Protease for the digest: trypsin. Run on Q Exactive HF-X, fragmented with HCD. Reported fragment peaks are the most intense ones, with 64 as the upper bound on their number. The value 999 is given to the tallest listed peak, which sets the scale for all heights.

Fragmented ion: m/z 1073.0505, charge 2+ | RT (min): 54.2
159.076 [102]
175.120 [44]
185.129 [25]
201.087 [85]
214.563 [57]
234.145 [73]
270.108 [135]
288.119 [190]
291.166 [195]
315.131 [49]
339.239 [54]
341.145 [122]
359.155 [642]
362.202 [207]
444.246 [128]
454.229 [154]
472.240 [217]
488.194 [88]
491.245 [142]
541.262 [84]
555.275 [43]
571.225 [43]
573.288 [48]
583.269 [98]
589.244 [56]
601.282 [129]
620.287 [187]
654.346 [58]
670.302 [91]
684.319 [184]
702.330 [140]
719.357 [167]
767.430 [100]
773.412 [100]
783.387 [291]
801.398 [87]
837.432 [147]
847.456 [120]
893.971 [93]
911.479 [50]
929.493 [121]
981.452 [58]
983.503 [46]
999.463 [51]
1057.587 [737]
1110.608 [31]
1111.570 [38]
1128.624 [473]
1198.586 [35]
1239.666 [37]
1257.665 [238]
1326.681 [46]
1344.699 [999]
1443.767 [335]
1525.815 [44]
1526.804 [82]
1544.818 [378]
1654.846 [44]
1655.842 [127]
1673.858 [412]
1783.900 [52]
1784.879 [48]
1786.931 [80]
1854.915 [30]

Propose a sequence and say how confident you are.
{"GTEAIETVSEAPLKVEEAGSK": "99%"}

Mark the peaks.
159.076 [b2]; 185.129 [int AI]; 201.087 [int EA]; 234.145 [y2]; 270.108 [b3-H2O]; 288.119 [b3]; 291.166 [y3]; 339.239 [int PLK]; 341.145 [b4-H2O]; 359.155 [b4]; 362.202 [y4]; 444.246 [a5]; 454.229 [b5-H2O]; 472.240 [b5]; 491.245 [y5]; 573.288 [a6]; 583.269 [b6-H2O]; 601.282 [b6]; 620.287 [y6]; 684.319 [b7-H2O]; 702.330 [b7]; 719.357 [y7]; 783.387 [b8-H2O]; 801.398 [b8]; 837.432 [y16(2+)]; 847.456 [y8]; 893.971 [y17(2+)]; 929.493 [y18(2+)]; 999.463 [b10-H2O]; 1057.587 [y10]; 1110.608 [y11-H2O]; 1128.624 [y11]; 1239.666 [y12-H2O]; 1257.665 [y12]; 1326.681 [y13-H2O]; 1344.699 [y13]; 1443.767 [y14]; 1525.815 [b15]; 1526.804 [y15-H2O]; 1544.818 [y15]; 1654.846 [b16]; 1655.842 [y16-H2O]; 1673.858 [y16]; 1783.900 [b17]; 1786.931 [y17]

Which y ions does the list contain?
y2, y3, y4, y5, y6, y7, y8, y10, y11, y12, y13, y14, y15, y16, y17 and y18.